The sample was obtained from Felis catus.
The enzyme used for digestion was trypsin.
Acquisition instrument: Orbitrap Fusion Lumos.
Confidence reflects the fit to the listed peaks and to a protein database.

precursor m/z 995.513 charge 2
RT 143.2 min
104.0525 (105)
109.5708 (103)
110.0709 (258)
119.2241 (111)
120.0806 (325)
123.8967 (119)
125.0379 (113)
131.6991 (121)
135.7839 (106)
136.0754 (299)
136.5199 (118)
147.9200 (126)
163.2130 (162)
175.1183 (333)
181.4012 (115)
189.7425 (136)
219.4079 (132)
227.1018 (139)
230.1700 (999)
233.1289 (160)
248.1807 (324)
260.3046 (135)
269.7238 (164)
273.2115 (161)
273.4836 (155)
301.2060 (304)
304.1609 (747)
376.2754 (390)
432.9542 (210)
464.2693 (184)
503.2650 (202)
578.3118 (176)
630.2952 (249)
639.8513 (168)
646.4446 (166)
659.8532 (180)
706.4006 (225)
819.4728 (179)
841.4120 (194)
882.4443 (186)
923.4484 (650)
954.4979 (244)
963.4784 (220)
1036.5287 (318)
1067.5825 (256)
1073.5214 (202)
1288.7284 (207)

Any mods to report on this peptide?
Yes, namely a TMT 6/10/11-plex tag on the N-terminus.

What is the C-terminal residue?
That is arginine (R).

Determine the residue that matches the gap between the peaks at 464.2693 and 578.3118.
The distance between the peaks is 114.0425, which fits the residue mass of asparagine (N), 114.0429.

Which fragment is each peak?
175.1183 = y1; 304.1609 = y2; 841.4120 = y7; 954.4979 = y8; 1067.5825 = y9; 301.2060 = b1; 464.2693 = b2; 578.3118 = b3; 923.4484 = b6; 1036.5287 = b7; 273.2115 = a1; 104.0525 = immonium M; 110.0709 = immonium H; 136.0754 = immonium Y; 230.1700 = intact tag

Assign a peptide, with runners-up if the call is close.
[+229.1629]-AYNMVDIIHSVVDER
Match confidence: firm, 99%
Next best: nothing close

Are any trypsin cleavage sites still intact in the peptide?
No site was missed.

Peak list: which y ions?
y1, y2, y7, y8 and y9.